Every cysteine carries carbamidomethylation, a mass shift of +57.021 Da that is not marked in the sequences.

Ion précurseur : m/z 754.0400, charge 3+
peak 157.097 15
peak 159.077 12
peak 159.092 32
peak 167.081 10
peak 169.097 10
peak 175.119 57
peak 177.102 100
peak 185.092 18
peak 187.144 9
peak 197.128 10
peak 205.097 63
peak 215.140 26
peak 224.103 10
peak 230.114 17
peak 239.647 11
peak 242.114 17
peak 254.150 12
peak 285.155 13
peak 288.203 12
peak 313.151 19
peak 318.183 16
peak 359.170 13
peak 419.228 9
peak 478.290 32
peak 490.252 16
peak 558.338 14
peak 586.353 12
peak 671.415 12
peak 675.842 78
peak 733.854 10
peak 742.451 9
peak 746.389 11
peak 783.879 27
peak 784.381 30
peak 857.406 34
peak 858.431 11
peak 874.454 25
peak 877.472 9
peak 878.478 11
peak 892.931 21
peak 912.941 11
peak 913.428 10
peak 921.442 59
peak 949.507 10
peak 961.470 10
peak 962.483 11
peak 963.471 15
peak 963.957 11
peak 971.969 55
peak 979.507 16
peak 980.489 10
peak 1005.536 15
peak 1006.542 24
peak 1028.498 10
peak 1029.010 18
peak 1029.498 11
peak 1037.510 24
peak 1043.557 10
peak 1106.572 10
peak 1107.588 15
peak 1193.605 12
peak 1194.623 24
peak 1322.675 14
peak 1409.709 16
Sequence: GFLTGAFTDAGKDLSEGDFRR
Reliability: 99%
Monoisotopic mass: 2259.0920 Da
Matched intensity: 58%
Observed mass: 2259.098 Da
Residues whose order the peaks leave open: G1-F2, T8-D9, A10-D13, L14-D18, F19-R20
Peak identities: [(159.077, "int. TG"), (175.119, "y1"), (177.102, "a2"), (187.144, "int. LT-CO"), (197.128, "int. LT-H2O"), (205.097, "b2"), (215.140, "int. LT"), (230.114, "int. TGA"), (239.647, "y3^2+"), (318.183, "b3"), (419.228, "b4"), (478.290, "y3"), (490.252, "y8^2+"), (675.842, "y12^2+"), (783.879, "y14^2+"), (784.381, "y14^2+ M+1"), (857.406, "y15^2+"), (892.931, "y16^2+"), (912.941, "y17-NH3^2+"), (921.442, "y17^2+"), (961.470, "y8-H2O"), (962.483, "y8-NH3"), (963.471, "b10-H2O"), (971.969, "y18^2+"), (979.507, "y8"), (1028.498, "y19^2+")]

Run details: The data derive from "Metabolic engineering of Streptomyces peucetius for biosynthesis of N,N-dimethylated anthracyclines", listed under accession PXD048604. The sample was sourced from Streptomyces peucetius subsp. caesius. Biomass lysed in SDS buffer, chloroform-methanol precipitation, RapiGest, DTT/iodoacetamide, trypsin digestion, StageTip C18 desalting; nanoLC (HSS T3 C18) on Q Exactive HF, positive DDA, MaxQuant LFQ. The protease here was trypsin. Spectra were recorded on Q Exactive HF using HCD fragmentation.